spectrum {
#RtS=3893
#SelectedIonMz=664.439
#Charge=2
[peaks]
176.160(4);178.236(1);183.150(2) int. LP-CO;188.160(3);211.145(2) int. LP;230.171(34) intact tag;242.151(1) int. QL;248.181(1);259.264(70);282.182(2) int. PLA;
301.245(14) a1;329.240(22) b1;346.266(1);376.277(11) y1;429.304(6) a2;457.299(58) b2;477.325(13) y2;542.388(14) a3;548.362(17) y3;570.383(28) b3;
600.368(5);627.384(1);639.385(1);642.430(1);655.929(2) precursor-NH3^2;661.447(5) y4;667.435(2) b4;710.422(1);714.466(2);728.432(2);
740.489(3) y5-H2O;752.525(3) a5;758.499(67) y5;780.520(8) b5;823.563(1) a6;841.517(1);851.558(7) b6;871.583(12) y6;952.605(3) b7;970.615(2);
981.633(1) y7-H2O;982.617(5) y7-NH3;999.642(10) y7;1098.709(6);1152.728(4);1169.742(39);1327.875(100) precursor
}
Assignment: (+229.16)-VQLPLATK(+229.16), probability 99%
Modified residues: a TMT 6/10/11-plex tag on the N-terminus and a TMT 6/10/11-plex tag on K8
Elemental formula: C56[13C]8H112N12[15N]2O15
Share of listed intensity explained: 75%
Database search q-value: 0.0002
Species: Bacillus subtilis
Stretches of unproven order: none

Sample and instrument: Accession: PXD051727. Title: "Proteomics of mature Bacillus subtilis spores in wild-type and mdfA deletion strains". The sample material stems from Bacillus subtilis PY79. Experimental condition: strain: PY79; material: mature spores; extract: high pH reversed-phase peptide fraction; fraction: 7. For digestion, trypsin was used. Instrument used: Orbitrap Fusion.